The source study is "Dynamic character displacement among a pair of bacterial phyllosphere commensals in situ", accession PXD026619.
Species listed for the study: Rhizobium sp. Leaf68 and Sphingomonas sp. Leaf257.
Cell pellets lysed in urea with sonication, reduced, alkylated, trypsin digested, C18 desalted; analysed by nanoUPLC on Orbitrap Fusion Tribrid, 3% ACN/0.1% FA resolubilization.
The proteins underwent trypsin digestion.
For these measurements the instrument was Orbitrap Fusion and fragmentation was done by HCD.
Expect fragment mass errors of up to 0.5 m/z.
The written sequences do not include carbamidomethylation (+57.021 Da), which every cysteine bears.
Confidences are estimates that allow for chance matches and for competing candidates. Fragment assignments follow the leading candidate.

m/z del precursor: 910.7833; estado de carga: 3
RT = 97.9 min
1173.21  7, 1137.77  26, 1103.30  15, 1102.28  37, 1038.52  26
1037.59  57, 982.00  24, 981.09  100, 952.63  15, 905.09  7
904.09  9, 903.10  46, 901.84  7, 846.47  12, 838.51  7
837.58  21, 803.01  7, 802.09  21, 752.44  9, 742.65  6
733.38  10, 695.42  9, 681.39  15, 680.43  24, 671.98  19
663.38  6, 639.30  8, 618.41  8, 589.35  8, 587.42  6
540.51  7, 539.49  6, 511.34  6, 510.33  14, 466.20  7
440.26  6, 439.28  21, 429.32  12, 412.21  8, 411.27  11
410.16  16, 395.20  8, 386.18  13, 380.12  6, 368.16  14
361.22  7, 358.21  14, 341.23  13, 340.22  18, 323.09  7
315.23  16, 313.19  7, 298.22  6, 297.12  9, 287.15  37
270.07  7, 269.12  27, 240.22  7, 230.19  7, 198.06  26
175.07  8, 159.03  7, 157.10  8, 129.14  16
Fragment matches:
157.10: y1-H2O
159.03: b2
175.07: y1
198.06: b3-H2O
287.15: y2-NH3 or a4
297.12: b4-H2O
315.23: b4
323.09: y6++
358.21: a5
361.22: y3
368.16: b5-H2O
386.18: b5
429.32: a6
439.28: b6-H2O
440.26: b6-H2O M+1
639.30: b8-H2O
680.43: y12++
752.44: b9-H2O
802.09: y15++
837.58: y16++
903.10: y17++
952.63: y18++
981.09: y19++
1037.59: y20++
1102.28: y21++
1137.77: y22++
1173.21: y23++
Candidate sequences: {"GTGVAAAELGVMAGADRVEGCLLGNGER": "99%"}
Mods: only the fixed ones
Calculated monoisotopic mass: 2729.3225 Da
Precursor error: +2.0 ppm
Explained intensity: 59%
Cleavages seen: 15 of 27
Protein match: 2-isopropylmalate synthase (leuA, A0A7Y7QSU8)
Stretches of unproven order: G1-T2, G3-V4, G14-D16, R17-L22, L23-N25, G26-E27